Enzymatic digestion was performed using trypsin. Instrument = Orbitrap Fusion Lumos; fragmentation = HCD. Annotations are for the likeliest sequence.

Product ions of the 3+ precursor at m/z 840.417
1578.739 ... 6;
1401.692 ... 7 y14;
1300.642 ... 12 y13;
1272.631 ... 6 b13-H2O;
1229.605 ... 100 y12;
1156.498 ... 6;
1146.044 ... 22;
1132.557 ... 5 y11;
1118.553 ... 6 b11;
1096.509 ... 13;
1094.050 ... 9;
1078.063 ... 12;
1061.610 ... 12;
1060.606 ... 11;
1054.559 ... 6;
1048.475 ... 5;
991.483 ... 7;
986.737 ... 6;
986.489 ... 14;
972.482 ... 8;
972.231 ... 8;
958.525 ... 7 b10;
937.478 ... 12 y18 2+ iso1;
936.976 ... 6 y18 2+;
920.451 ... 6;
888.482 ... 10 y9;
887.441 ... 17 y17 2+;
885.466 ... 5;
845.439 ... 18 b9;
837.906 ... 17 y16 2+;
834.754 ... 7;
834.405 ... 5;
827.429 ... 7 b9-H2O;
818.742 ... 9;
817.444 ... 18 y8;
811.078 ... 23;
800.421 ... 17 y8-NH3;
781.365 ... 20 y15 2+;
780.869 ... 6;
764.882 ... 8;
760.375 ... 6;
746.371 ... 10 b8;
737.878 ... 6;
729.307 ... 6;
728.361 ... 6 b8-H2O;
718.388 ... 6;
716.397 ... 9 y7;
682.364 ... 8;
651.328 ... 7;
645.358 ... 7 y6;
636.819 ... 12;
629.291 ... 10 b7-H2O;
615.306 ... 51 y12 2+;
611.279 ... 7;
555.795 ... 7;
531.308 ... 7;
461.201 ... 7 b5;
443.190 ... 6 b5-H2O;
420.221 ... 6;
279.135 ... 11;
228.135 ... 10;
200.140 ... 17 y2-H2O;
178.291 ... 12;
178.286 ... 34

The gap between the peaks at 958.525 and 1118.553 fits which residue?
Observed 160.028, residue mass 160.031, matched to cysteine (C) with carbamidomethylation.

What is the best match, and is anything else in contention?
  SSNTASVVVLC(+57.02)TAPDEATAQDLAAK (prob. 0.99)
Likely co-fragmented peptide: NGGTATTVSMGNGGVLLADSGAAVSGTR/3 at m/z 841.09, with 420.22: y4, 718.39: y8, 920.45: y10, 991.48: y11